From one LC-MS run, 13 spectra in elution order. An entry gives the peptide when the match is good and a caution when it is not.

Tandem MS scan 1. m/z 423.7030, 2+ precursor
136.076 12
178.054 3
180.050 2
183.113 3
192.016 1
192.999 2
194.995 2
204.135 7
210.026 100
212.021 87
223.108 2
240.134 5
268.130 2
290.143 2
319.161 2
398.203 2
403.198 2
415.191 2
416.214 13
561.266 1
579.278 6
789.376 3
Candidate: GQ(-nh3)VYPDGK
Confidence: likely
Matched peaks: [(204.14, "y2"), (319.16, "y3"), (416.21, "y4"), (579.28, "y5"), (290.14, "y5²⁺"), (789.38, "y7"), (268.13, "b3"), (398.20, "y4-H2O"), (561.27, "y5-H2O"), (240.13, "a3"), (415.19, "parent-NH3²⁺"), (136.08, "imm Y")]

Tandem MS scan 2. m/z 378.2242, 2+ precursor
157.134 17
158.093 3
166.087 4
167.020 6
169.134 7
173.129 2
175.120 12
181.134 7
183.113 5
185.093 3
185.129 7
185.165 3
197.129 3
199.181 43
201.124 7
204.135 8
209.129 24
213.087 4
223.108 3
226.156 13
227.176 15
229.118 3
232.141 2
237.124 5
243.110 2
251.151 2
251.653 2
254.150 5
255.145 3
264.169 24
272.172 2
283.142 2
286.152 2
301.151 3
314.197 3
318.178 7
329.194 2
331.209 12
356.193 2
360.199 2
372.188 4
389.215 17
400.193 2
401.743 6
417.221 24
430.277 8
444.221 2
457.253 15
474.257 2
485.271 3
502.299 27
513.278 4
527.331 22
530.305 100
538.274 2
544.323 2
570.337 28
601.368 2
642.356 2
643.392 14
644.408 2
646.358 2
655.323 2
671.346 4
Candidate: (+26)-QVLANGK
Confidence: very likely
Matched peaks: [(204.14, "y2"), (318.18, "y3"), (389.22, "y4"), (502.30, "y5"), (251.65, "y5²⁺"), (601.37, "y6"), (254.15, "b2"), (301.15, "y3-NH3"), (372.19, "y4-NH3"), (485.27, "y5-NH3"), (237.12, "b2-NH3"), (226.16, "a2")]

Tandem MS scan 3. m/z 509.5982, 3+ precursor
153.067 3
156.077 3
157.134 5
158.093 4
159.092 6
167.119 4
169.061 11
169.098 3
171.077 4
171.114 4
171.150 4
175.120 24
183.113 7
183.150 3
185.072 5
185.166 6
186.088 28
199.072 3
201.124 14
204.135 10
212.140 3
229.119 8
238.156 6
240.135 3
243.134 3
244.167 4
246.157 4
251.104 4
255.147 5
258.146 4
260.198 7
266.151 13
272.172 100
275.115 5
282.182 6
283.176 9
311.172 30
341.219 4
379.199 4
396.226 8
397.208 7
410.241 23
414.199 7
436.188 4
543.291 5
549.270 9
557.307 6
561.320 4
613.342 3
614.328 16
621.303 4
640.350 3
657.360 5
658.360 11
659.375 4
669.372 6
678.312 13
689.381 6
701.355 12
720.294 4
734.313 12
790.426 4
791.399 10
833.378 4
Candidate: KAE(-h2o)VVESTSGGLDPR
Confidence: likely
Competing matches: KAEVVE(-h2o)STSGGLDPR (long shot)
Too few site-determining ions to place the modification firmly.
Matched peaks under the best match: [(175.12, "y1"), (272.17, "y2"), (557.31, "y5"), (614.33, "y6"), (701.36, "y7"), (311.17, "b3"), (410.24, "b4"), (158.09, "y1-NH3"), (255.15, "y2-NH3"), (183.11, "b2-NH3"), (283.18, "a3"), (171.11, "int. GL"), (201.12, "int. VE-CO"), (229.12, "int. VE")]

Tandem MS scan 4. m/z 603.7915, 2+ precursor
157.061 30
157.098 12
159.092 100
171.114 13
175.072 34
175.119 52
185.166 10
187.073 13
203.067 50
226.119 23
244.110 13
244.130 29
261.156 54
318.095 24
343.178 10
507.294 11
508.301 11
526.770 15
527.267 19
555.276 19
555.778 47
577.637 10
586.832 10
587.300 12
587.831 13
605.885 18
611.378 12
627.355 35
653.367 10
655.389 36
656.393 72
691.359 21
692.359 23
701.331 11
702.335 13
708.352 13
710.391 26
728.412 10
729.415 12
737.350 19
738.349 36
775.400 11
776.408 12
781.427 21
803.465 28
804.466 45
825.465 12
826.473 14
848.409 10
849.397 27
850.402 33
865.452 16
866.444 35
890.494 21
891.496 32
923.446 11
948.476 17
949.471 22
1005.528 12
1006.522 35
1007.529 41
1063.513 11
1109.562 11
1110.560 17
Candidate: none found

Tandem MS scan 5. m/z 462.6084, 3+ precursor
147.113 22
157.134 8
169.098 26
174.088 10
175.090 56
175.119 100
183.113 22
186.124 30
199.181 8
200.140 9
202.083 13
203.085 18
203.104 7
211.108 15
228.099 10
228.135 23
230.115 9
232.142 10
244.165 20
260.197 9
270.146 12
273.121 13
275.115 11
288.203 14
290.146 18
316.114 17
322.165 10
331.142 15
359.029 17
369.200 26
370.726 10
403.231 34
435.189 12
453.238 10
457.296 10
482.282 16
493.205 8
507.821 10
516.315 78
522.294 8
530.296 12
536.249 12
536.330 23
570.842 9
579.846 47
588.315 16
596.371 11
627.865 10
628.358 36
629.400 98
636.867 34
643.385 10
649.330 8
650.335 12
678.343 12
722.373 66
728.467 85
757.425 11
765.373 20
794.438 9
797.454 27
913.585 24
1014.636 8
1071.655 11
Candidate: INSGTK(cam)VILLDR
Confidence: very likely
Matched peaks: [(175.12, "y1"), (290.15, "y2"), (403.23, "y3"), (516.32, "y4"), (629.40, "y5"), (728.47, "y6"), (913.59, "y7"), (457.30, "y7²⁺"), (1014.64, "y8"), (507.82, "y8²⁺"), (1071.66, "y9"), (536.33, "y9²⁺"), (579.85, "y10²⁺"), (636.87, "y11²⁺"), (228.14, "b2"), (757.43, "b7"), (273.12, "y2-NH3"), (570.84, "y10-H2O²⁺"), (627.87, "y11-H2O²⁺"), (628.36, "y11-NH3²⁺"), (211.11, "b2-NH3"), (200.14, "a2"), (174.09, "int. NS-CO"), (202.08, "int. NS")]

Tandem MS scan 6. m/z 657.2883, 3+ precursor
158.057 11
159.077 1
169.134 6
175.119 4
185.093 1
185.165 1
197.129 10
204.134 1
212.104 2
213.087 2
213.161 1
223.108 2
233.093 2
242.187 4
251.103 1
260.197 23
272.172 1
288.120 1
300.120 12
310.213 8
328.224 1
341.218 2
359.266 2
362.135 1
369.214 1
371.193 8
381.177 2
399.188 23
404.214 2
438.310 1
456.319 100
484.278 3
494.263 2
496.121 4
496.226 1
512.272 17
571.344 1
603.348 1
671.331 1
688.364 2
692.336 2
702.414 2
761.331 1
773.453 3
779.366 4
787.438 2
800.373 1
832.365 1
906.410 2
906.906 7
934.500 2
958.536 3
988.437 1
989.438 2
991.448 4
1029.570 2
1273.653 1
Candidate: EHSM(ox)IFAM(ox)PDSPGEFSR
Confidence: toss-up
Matched peaks: [(175.12, "y1"), (692.34, "y6"), (779.37, "y7"), (991.45, "y9"), (496.23, "y9²⁺"), (761.33, "b6"), (832.37, "b7"), (381.18, "y7-H2O²⁺")]

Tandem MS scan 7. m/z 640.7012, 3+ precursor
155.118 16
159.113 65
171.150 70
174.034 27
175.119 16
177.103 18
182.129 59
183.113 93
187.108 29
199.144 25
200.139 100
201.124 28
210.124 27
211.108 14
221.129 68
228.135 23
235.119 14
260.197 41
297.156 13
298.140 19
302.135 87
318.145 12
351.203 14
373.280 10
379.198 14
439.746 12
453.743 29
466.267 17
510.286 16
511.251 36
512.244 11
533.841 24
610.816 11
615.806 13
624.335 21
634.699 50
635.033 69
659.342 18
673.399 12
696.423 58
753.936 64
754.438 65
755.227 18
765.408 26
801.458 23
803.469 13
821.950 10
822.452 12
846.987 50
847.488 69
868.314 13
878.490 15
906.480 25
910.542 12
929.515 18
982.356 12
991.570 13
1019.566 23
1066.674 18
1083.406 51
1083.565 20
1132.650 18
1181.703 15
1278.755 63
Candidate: QVSVDLPDQKGRLE(-h2o)ILK
Confidence: likely
Matched peaks: [(260.20, "y2"), (373.28, "y3"), (1066.67, "y9"), (533.84, "y9²⁺"), (1181.70, "y10"), (1278.76, "y11"), (696.42, "y12²⁺"), (753.94, "y13²⁺"), (803.47, "y14²⁺"), (846.99, "y15²⁺"), (228.14, "b2"), (210.12, "b2-H2O"), (211.11, "b2-NH3"), (297.16, "b3-H2O"), (298.14, "b3-NH3"), (511.25, "b5-H2O"), (624.34, "b6-H2O"), (765.41, "b14-H2O²⁺"), (821.95, "b15-H2O²⁺"), (878.49, "b16-H2O²⁺"), (200.14, "a2"), (634.70, "parent-H2O³⁺"), (635.03, "parent-NH3³⁺"), (159.11, "int. VS-CO"), (187.11, "int. VS"), (302.14, "int. SVD"), (754.44, "y13²⁺ 13C"), (822.45, "b15-H2O²⁺ 13C"), (847.49, "y15²⁺ 13C")]

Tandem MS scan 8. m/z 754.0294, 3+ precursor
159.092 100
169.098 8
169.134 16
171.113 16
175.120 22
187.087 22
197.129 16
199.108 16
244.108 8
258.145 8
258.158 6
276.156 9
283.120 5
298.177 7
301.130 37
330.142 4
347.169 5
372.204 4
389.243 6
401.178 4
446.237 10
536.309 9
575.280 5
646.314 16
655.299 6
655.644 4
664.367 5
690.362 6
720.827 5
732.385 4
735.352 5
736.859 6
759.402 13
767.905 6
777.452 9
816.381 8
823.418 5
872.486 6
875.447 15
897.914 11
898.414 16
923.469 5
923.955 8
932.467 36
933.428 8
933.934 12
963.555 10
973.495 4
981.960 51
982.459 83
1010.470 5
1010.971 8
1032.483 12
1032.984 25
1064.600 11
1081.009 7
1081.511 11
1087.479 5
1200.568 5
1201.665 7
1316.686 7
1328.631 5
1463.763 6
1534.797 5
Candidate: no confident match

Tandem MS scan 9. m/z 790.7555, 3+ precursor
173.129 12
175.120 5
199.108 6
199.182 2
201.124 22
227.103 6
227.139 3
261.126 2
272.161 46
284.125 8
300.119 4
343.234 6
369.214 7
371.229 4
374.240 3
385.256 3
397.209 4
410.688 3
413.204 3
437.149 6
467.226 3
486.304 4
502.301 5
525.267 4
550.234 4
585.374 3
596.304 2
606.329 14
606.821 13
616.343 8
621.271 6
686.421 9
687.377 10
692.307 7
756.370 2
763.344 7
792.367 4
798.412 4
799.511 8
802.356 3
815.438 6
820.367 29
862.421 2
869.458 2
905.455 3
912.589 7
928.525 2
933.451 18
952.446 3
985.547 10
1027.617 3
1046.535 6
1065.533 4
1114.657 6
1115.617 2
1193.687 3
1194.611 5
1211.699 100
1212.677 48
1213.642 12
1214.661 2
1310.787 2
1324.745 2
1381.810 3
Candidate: W(diox)AM(ox)LAAAGILIPEGLQANGANIK
Confidence: very likely
Matched peaks: [(374.24, "y3"), (502.30, "y5"), (616.34, "y6"), (687.38, "y7"), (815.44, "y8"), (928.53, "y9"), (985.55, "y10"), (606.33, "y12²⁺"), (437.15, "b3"), (550.23, "b4"), (621.27, "b5"), (692.31, "b6"), (763.34, "b7"), (820.37, "b8"), (933.45, "b9"), (1046.54, "b10"), (798.41, "y8-NH3"), (1194.61, "y12-NH3"), (756.37, "b8-CH4SO"), (802.36, "b8-H2O"), (869.46, "b9-CH4SO"), (792.37, "a8"), (905.46, "a9"), (284.13, "int. PEG"), (397.21, "int. IPEG"), (525.27, "int. PEGLQ"), (596.30, "int. PEGLQA")]

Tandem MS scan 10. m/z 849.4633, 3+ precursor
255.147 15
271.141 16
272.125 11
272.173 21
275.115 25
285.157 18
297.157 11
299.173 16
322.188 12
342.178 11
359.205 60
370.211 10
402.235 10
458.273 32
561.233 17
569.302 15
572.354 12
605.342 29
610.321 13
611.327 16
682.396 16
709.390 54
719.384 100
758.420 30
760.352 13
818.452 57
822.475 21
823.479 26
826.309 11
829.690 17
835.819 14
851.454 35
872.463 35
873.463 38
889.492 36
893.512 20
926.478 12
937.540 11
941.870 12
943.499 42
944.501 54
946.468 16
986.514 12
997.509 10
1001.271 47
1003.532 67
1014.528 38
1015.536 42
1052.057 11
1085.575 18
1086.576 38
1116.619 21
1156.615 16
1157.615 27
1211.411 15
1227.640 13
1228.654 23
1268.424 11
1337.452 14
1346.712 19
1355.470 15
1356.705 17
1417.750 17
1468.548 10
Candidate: VAE(-h2o)LDAKLAAQVQAAAAANGEANVLR
Confidence: long shot
Competing matches: VAELD(-h2o)AKLAAQVQAAAAANGEANVLR (long shot)
Too few site-determining ions to place the modification firmly.
Matched peaks under the best match: [(572.35, "y5"), (758.42, "y7"), (872.46, "y8"), (943.50, "y9"), (1014.53, "y10"), (1085.58, "y11"), (1156.62, "y12"), (1227.64, "y13"), (709.39, "b7"), (822.48, "b8"), (893.51, "b9"), (926.48, "y9-NH3"), (997.51, "y10-NH3"), (719.38, "y15-NH3²⁺"), (271.14, "int. AAQ"), (285.16, "int. ANV"), (299.17, "int. AQV"), (342.18, "int. QAAA"), (370.21, "int. AAQV"), (873.46, "y8 13C"), (1015.54, "y10 13C")]

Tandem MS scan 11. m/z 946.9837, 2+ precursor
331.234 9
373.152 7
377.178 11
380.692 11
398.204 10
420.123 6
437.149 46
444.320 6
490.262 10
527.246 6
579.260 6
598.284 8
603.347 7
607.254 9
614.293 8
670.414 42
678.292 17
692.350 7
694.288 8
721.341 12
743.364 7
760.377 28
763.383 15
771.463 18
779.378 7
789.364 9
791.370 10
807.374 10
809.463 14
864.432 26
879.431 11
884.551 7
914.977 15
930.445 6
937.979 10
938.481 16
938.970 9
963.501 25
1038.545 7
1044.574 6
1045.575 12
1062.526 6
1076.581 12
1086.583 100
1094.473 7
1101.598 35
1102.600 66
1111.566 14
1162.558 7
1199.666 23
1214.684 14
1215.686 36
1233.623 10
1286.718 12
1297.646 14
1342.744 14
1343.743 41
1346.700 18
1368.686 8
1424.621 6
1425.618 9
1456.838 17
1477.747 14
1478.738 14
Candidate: SQSLMM(ox)LPSDLALLSDR
Confidence: very likely
Matched peaks: [(377.18, "y3"), (490.26, "y4"), (603.35, "y5"), (1086.58, "y10"), (1199.67, "y11"), (1346.70, "y12"), (1477.75, "y13"), (694.29, "b6"), (807.37, "b7"), (398.20, "b4-H2O"), (789.36, "b7-H2O"), (779.38, "a7"), (914.98, "parent-CH4SO²⁺"), (937.98, "parent-H2O²⁺"), (938.48, "parent-H2O²⁺ 13C"), (1478.74, "y13 13C")]

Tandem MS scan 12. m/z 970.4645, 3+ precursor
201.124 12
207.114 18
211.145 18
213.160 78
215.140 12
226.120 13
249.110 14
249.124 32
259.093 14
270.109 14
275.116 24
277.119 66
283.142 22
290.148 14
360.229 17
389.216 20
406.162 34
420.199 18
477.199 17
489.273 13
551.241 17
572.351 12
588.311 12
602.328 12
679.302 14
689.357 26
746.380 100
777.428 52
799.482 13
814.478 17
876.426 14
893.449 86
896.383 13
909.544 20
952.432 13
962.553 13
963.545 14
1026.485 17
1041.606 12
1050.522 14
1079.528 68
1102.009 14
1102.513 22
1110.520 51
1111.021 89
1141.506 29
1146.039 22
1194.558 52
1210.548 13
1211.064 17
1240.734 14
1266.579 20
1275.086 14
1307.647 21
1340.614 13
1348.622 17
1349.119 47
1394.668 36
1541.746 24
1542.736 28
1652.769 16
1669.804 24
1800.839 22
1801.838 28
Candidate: LVFEEAPGQHMQFSLDWFGSNVVDR selected as M+1
Confidence: near certain
Matched peaks: [(290.15, "y2"), (389.22, "y3"), (602.33, "y5"), (746.38, "y7"), (893.45, "y8"), (1079.53, "y9"), (1194.56, "y10"), (1307.65, "y11"), (1394.67, "y12"), (1541.75, "y13"), (1669.80, "y14"), (1800.84, "y15"), (1146.04, "y20²⁺"), (1210.55, "y21²⁺"), (1275.09, "y22²⁺"), (1348.62, "y23²⁺"), (213.16, "b2"), (360.23, "b3"), (489.27, "b4"), (689.36, "b6"), (1110.52, "b19²⁺"), (1211.06, "b21²⁺"), (876.43, "y8-NH3"), (1652.77, "y14-NH3"), (1266.58, "y22-NH3²⁺"), (1102.01, "b19-NH3²⁺"), (201.12, "int. SL"), (226.12, "int. APG"), (249.12, "int. FE-CO"), (259.09, "int. EE"), (277.12, "int. FE"), (283.14, "int. PGQ"), (406.16, "int. FEE"), (420.20, "int. PGQH"), (477.20, "int. FEEA"), (551.24, "int. PGQHM"), (679.30, "int. PGQHMQ"), (1102.51, "b19-NH3²⁺ 13C"), (1111.02, "b19²⁺ 13C"), (1349.12, "y23²⁺ 13C"), (1542.74, "y13 13C"), (1801.84, "y15 13C")]

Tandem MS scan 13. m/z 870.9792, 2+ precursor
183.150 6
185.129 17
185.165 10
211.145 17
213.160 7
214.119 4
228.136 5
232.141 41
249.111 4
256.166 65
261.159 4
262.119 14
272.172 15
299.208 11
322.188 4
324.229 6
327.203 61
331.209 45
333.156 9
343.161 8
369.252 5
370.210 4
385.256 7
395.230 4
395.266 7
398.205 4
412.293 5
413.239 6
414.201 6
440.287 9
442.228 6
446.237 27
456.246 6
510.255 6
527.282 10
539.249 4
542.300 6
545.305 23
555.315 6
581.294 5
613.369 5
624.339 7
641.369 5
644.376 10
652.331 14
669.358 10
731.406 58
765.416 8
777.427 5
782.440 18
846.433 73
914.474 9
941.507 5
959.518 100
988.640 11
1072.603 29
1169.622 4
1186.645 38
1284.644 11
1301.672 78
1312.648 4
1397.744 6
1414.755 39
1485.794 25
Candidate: IAAAEAAAAAAKLGDLDAK
Confidence: likely
Matched peaks: [(1072.60, "y11"), (1414.76, "y15"), (1485.79, "y16"), (185.13, "b2"), (256.17, "b3"), (327.20, "b4"), (456.25, "b5"), (527.28, "b6"), (669.36, "b8"), (299.21, "a4"), (214.12, "int. AAA"), (343.16, "int. AAAE")]

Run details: Sampled organism(s): Chlamydomonas reinhardtii. Cleavage enzyme: trypsin. Run on Orbitrap Exploris 480.